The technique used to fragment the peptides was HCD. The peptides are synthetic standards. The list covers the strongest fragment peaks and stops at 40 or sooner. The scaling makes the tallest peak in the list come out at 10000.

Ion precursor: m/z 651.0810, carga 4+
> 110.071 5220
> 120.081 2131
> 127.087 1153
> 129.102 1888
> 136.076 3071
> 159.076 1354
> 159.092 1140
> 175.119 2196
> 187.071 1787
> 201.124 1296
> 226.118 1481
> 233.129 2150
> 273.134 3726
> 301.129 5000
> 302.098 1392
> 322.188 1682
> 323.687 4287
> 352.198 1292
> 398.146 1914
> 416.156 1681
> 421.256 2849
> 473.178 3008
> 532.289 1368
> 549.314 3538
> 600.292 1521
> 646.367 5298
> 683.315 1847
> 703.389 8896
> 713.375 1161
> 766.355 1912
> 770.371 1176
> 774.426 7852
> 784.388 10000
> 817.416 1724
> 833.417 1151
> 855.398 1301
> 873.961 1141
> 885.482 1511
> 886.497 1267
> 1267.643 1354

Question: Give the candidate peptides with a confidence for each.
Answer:
1. HYDGPLTAIWRAGEPYAGPQVFR - 99%

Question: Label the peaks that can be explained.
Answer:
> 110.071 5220 [H immonium]
> 120.081 2131 [F immonium]
> 127.087 1153 [none]
> 129.102 1888 [none]
> 136.076 3071 [Y immonium]
> 159.076 1354 [int GE-CO]
> 159.092 1140 [W immonium]
> 175.119 2196 [y1]
> 187.071 1787 [int GE]
> 201.124 1296 [none]
> 226.118 1481 [int PQ]
> 233.129 2150 [none]
> 273.134 3726 [a2]
> 301.129 5000 [b2]
> 302.098 1392 [none]
> 322.188 1682 [y2]
> 323.687 4287 [y5^2]
> 352.198 1292 [y6^2]
> 398.146 1914 [b3-H2O]
> 416.156 1681 [b3]
> 421.256 2849 [y3]
> 473.178 3008 [b4]
> 532.289 1368 [y4-NH3]
> 549.314 3538 [y4]
> 600.292 1521 [none]
> 646.367 5298 [y5]
> 683.315 1847 [b6]
> 703.389 8896 [y6]
> 713.375 1161 [none]
> 766.355 1912 [b7-H2O]
> 770.371 1176 [none]
> 774.426 7852 [y7]
> 784.388 10000 [b14^2]
> 817.416 1724 [y14^2]
> 833.417 1151 [none]
> 855.398 1301 [b8]
> 873.961 1141 [y15^2]
> 885.482 1511 [none]
> 886.497 1267 [none]
> 1267.643 1354 [none]

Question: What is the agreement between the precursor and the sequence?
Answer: Error in ppm: +0.9 (calculated m/z 651.0804).